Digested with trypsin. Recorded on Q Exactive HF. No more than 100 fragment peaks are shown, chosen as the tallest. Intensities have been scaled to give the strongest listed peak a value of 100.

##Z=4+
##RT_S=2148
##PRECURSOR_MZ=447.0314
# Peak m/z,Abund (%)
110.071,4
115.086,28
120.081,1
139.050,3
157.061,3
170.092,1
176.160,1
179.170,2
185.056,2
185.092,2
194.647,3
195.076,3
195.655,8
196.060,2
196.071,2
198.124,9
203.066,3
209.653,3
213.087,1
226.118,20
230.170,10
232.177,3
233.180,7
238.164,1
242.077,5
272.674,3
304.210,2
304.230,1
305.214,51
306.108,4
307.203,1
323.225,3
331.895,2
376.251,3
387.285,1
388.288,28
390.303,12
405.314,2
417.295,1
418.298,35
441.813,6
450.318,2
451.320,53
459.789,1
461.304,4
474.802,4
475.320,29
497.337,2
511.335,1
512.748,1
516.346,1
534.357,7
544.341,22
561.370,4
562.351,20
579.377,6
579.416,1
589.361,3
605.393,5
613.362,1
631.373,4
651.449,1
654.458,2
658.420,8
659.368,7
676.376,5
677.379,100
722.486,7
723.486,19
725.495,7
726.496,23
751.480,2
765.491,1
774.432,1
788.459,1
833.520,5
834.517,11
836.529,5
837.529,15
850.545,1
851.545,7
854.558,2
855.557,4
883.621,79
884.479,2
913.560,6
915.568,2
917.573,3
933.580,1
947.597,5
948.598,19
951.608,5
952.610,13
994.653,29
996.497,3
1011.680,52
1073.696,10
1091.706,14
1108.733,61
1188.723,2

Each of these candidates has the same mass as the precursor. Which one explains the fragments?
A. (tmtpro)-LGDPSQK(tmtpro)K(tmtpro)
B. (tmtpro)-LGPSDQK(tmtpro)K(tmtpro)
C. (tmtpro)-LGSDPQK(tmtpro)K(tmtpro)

Candidate C: (tmtpro)-LGSDPQK(tmtpro)K(tmtpro). How many b and y ions does each candidate match? 6 for A, 6 for B and 9 for C.

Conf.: 0.99
Annotation: 185.056 = int. SD-H2O, 185.092 = int. DP-CO, 198.124 = int. PQ-CO, 203.066 = int. SD, 213.087 = int. DP, 226.118 = int. PQ, 305.214 = intact tag, 390.303 = a1, 418.298 = b1, 451.320 = y1, 475.320 = b2, 534.357 = a3, 544.341 = b3-H2O, 561.370 = int. QK(tmtpro), 562.351 = b3, 658.420 = int. PQK(tmtpro), 659.368 = b4-H2O, 677.379 = b4, 774.432 = b5, 883.621 = y2, 884.479 = b6-H2O, 994.653 = y3-NH3, 1011.680 = y3, 1091.706 = y4-NH3, 1108.733 = y4